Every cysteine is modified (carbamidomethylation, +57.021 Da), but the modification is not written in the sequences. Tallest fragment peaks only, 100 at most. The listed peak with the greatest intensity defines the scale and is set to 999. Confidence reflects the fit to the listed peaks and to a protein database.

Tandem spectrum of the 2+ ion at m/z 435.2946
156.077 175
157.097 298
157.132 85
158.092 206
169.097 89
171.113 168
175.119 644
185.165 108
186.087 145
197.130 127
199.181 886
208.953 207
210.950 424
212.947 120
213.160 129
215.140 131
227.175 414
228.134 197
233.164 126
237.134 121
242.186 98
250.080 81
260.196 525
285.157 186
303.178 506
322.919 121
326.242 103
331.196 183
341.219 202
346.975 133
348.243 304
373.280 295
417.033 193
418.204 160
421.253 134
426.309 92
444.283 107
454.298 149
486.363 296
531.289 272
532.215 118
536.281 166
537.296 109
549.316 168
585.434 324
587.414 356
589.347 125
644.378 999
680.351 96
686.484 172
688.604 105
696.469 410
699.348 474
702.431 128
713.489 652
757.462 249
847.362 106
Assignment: GVQVLILK [0.99]
PTMs: none
Calculated monoisotopic mass: 868.5746 Da
Precursor error: +0.1 ppm
Bonds covered: 5 of 7
Protein's organism: Aquifex aeolicus
Observed mass: 868.575 Da
Stretches of unproven order: G1-V2, L7-K8
Fragment ions: b2 at 157.10, y2-H2O at 242.19, y2 at 260.20, b3 at 285.16, internal VLI at 326.24, internal QVL at 341.22, y3 at 373.28, internal QVLI at 454.30, y4 at 486.36, y5 at 585.43, y6-NH3 at 696.47, y6 at 713.49

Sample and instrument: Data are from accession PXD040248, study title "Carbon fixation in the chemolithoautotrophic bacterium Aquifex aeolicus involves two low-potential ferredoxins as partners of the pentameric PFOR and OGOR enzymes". Source species: Aquifex aeolicus. Conditions of this sample: strain: VF5; material: cells; medium: SME mineral medium with thiosulfate under H2/CO2; time: late exponential phase; extract: total protein extract (5% SDS), S-Trap digestion. The digest was prepared with trypsin. Data were collected with HCD fragmentation on Q Exactive.